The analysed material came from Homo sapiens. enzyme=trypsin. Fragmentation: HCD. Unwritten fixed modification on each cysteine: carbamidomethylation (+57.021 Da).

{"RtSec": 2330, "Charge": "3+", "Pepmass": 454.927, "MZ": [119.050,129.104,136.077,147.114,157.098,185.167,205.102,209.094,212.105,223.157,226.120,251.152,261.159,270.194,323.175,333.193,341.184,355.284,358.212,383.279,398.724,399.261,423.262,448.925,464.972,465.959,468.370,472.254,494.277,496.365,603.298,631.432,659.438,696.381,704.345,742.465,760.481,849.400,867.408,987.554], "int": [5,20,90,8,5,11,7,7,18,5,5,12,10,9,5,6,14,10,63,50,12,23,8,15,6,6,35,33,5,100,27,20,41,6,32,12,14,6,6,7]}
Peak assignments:
- y(1)-H2O, 129.104
- immonium Y, 136.077
- y(1), 147.114
- internal NP, 212.105
- y(2), 261.159
- b(2), 270.194
- y(3)-NH3, 341.184
- a(3), 355.284
- y(3), 358.212
- b(3), 383.279
- p-H2O+++, 448.925
- a(4), 468.370
- y(4), 472.254
- b(8)-H2O++, 494.277
- b(4), 496.365
- y(5), 603.298
- y(6), 704.345
- b(6)-H2O, 742.465
- b(6), 760.481
- y(7)-H2O, 849.400
- y(7), 867.408
- b(8)-H2O, 987.554
What it could be:
#1 RILLYTMNPNK (0.99)
PTMs: none
Molecular formula: C61H103N17O16S
Theoretical neutral mass: 1361.7489 Da
Explained intensity: 75%
Backbone bonds with an ion: 9 of 10
Protein match: General transcription and DNA repair factor IIH helicase/translocase subunit XPB (ERCC3, P19447)
Taxon: Homo sapiens
Neutral mass: 1361.759 Da
Order not shown by the fragments: R1-I2